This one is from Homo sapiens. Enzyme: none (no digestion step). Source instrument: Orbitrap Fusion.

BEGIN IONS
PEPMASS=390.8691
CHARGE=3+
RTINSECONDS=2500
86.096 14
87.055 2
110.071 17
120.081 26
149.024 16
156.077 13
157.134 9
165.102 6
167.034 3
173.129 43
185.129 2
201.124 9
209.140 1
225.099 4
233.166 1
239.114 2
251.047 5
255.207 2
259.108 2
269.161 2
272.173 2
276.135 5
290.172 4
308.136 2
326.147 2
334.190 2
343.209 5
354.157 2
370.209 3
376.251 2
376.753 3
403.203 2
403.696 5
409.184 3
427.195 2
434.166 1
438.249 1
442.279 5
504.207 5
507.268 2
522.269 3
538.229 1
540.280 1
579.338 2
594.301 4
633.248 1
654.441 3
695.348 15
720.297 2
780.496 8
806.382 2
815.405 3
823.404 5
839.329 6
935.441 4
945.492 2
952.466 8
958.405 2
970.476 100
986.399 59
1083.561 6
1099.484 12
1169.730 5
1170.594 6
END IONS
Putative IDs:
- SLFQTSHTLH	near certain
Theoretical neutral mass: 1169.5829 Da | Precursor mass error: +2.2 ppm | Share of listed intensity explained: 60% | Bonds covered: 9 of 9 | Residues the ladder does not order: none
Peak assignments: 156.077 is y1 +H, 269.161 is y2 +L, 370.209 is y3 +T, 507.268 is y4 +H, 594.301 is y5 +S, 695.348 is y6 +T, 823.404 is y7 +Q, 970.476 is y8 +F, 1083.561 is y9 +L, 201.124 is b2 +SL, 806.382 is y7-NH3, 403.203 is y7-H2O(2+), 403.696 is y7-NH3(2+), 952.466 is y8-H2O, 173.129 is a2, 1170.594 is parent, 225.099 is internal SH, 239.114 is internal HT, 276.135 is internal FQ, 308.136 is internal TSH-H2O, 326.147 is internal TSH, 427.195 is internal TSHT, 86.096 is imm L/I, 110.071 is imm H, 120.081 is imm F